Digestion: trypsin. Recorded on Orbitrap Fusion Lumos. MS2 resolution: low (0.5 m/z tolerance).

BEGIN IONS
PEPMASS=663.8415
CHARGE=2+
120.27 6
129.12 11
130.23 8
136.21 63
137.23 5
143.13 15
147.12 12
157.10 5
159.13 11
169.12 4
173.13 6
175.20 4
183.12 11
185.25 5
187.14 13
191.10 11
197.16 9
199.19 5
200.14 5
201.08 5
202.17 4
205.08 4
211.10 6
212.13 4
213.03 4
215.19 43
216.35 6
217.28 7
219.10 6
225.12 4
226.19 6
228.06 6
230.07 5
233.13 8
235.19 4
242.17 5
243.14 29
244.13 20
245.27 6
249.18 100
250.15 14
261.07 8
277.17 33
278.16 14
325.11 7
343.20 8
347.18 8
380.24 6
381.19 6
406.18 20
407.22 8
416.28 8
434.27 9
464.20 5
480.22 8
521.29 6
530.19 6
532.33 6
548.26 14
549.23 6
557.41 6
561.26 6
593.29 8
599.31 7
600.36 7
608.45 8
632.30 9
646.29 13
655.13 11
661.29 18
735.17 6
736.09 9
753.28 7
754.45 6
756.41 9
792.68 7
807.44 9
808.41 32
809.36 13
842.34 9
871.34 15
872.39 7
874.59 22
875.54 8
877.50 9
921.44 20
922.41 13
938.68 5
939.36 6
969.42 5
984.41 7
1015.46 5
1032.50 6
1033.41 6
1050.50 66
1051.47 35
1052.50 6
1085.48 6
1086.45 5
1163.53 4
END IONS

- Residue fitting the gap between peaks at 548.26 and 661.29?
  The spacing comes out at 113.03. That corresponds to leucine or isoleucine (L/I), residue mass 113.08.

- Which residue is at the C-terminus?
  K (lysine).

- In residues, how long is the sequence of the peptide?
  Residue count: 11.

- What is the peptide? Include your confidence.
  * YIELFLNSCPK (confidence 99%)

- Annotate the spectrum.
  147.12 y1, 244.13 y2, 347.18 y3, 434.27 y4, 548.26 y5, 661.29 y6, 808.41 y7, 921.44 y8, 1050.50 y9, 277.17 b2, 406.18 b3, 129.12 y1-H2O, 226.19 y2-H2O, 416.28 y4-H2O, 530.19 y5-H2O, 1032.50 y9-H2O, 249.18 a2, 655.13 prec-H2O++, 407.22 b3 iso1, 549.23 y5 iso1, 809.36 y7 iso1, 922.41 y8 iso1, 1051.47 y9 iso1

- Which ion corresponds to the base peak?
  m/z 249.18 = a2; the first 2 residues (YI), charge 1+, minus CO.

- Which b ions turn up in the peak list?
  b2 and b3.

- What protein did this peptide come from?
  G-rich sequence factor 1 (GRSF1, Q12849), residues 468 to 478.